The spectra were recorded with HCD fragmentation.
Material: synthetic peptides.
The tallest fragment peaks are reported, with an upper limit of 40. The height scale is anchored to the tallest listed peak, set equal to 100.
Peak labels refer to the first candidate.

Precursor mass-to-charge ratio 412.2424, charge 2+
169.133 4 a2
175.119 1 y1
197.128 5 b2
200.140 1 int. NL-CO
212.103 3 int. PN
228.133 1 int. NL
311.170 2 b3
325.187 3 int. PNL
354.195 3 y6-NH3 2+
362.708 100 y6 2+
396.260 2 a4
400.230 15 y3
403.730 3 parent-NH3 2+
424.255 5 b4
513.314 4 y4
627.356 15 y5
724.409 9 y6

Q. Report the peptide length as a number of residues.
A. Number of residues: 7.

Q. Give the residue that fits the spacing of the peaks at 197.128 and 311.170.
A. The two peaks differ by 114.042; this matches asparagine (N), residue mass 114.043.

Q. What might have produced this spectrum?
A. VPNLPQR (99%)

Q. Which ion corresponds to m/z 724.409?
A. The m/z 724.409 peak is y6, meaning the last 6 residues (PNLPQR), charge 1+.

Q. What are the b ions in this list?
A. b2, b3 and b4.

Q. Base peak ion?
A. m/z 362.708 is y6 2+: the last 6 residues (PNLPQR), charge 2+.